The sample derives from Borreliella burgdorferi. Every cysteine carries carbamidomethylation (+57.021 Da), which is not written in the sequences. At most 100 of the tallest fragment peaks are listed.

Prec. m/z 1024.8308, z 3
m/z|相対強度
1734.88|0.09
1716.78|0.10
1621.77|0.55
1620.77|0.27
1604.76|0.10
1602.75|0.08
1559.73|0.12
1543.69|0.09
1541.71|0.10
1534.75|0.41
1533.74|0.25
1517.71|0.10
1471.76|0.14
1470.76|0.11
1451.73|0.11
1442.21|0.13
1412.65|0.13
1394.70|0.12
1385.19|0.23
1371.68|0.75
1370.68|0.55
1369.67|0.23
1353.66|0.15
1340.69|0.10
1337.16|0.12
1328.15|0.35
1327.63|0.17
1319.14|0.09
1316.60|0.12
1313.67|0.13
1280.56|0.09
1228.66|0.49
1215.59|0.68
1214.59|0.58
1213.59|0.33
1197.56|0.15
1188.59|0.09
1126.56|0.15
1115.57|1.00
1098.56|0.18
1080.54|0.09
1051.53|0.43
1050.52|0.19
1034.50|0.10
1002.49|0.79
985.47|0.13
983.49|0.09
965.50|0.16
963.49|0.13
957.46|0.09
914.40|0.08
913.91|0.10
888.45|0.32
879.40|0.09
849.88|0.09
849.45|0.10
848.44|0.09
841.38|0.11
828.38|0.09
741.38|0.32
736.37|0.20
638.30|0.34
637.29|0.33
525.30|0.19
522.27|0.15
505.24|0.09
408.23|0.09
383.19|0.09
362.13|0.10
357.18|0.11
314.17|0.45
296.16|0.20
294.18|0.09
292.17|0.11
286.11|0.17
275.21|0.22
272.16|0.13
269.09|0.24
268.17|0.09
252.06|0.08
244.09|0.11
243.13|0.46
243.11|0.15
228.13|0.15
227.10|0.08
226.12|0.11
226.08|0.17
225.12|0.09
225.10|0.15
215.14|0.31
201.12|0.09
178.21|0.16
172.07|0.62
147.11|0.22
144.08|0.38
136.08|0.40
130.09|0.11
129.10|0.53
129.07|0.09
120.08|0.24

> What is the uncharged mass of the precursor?
Multiplying (m/z − 1.00728) by 3 gives a neutral mass of 3071.471 Da.

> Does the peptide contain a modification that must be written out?
Yes, record acetylation on the N-terminus and oxidation on W4.

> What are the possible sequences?
[Acetyl]-QNPW[Oxidation]IYLNEEEKNQILNFSESYKK
ID confidence: 0.98

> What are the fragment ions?
ion	m/z
imm(F)	120.08
y1-H2O+	129.10
y1-NH3+	130.09
imm(Y)	136.08
y1+	147.11
y2+	275.21
int LNE	357.18
y4+	525.30
y6+	741.38
b13-H2O++	849.88
y7+	888.45
b14-H2O++	913.91
b14-H2O++ M+1	914.40
y8-NH3+	985.47
y8+	1002.49
y17++	1050.52
y9-NH3+	1098.56
y9+	1115.57
y19++	1188.59
y10+	1228.66
y21-H2O++	1337.16
y22++	1394.70
y23++	1451.73
y12+	1470.76
y12+ M+1	1471.76
b12+	1602.75
b13+	1716.78